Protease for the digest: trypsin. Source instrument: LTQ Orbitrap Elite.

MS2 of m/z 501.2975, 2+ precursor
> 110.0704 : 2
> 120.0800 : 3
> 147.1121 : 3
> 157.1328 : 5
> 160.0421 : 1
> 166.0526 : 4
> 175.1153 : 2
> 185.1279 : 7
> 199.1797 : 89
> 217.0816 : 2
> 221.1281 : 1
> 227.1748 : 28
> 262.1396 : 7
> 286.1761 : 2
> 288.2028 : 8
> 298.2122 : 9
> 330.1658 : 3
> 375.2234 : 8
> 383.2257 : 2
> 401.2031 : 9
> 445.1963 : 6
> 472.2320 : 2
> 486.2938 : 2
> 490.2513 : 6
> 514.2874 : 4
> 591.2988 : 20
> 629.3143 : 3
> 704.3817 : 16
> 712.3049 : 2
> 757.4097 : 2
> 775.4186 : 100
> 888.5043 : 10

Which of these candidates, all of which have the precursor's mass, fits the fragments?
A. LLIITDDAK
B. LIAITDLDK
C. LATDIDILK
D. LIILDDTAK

Chosen: B (LIAITDLDK). Series b and y, matched ions: 4 for A, 10 for B, 7 for C and 4 for D.

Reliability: 99%
Annotation: 147.1121 y1 | 262.1396 y2 | 375.2234 y3 | 490.2513 y4 | 591.2988 y5 | 704.3817 y6 | 775.4186 y7 | 888.5043 y8 | 227.1748 b2 | 298.2122 b3 | 757.4097 y7-H2O | 199.1797 a2 | 157.1328 int. IA-CO | 185.1279 int. IA | 217.0816 int. TD | 286.1761 int. AIT | 330.1658 int. ITD | 401.2031 int. AITD